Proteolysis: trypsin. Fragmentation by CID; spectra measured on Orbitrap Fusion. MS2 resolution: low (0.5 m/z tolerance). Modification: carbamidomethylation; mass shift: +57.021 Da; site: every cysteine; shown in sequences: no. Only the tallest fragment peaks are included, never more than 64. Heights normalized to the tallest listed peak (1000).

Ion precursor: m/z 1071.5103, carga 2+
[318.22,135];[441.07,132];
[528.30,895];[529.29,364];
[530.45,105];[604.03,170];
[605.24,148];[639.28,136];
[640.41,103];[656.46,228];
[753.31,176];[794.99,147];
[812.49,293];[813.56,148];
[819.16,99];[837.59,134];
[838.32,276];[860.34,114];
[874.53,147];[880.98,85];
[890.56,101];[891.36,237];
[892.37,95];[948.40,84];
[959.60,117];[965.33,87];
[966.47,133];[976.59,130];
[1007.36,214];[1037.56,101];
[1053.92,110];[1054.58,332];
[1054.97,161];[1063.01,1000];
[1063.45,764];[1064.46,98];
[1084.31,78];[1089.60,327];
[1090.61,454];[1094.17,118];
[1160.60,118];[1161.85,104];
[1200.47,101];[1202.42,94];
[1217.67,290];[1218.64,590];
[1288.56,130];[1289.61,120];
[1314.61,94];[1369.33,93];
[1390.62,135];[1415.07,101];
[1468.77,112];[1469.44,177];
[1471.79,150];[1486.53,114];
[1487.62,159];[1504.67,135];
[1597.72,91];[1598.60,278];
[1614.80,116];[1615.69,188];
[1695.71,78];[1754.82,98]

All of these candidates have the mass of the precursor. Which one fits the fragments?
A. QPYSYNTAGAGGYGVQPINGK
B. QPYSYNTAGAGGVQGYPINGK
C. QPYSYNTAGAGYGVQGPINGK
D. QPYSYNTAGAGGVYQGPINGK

The peptide is QPYSYNTAGAGGYGVQPINGK (A). Number of matched b and y ions: 14 for A, 11 for B, 12 for C and 11 for D.

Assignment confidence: confident, 99%
Fragment ions: 318.22 y3, 528.30 y5, 529.29 y5+i, 639.28 b5, 656.46 y6, 753.31 b6, 812.49 y8, 813.56 y8+i, 965.33 b9-NH3, 1063.01 prec-H2O^2, 1063.45 prec-NH3^2, 1089.60 y11, 1160.60 y12, 1217.67 y13, 1288.56 y14, 1289.61 y14+i, 1468.77 b15-H2O, 1597.72 b16-NH3, 1614.80 b16